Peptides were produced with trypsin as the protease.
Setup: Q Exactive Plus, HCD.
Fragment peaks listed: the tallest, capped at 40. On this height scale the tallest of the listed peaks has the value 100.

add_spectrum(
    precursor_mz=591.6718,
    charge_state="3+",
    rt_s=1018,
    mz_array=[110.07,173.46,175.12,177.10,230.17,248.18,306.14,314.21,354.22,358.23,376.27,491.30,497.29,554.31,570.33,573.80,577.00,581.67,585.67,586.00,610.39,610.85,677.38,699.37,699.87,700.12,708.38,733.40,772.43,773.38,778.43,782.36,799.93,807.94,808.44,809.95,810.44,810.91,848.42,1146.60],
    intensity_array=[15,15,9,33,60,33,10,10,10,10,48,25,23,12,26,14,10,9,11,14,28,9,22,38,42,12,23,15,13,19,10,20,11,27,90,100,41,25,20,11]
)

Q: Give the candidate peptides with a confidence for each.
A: (+229.16)-QIRPPSSTWDK(+229.16), probability 0.99

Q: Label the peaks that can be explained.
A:
230.17: intact tag
314.21: b3++
354.22: b4-NH3++
358.23: b1+
376.27: y1+
491.30: y2+
573.80: y8++
585.67: prec-H2O+++
586.00: prec-NH3+++
610.39: b3-NH3+
677.38: y3+
699.37: b10++
699.87: b10++ isotope
778.43: y4+
1146.60: y8+

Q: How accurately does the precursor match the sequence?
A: Error in ppm: -2.9 (calculated m/z 591.6735).

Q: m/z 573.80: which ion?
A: The signal at m/z 573.80 is annotated y8++: the last 8 residues (PPSSTWDK), charge 2+.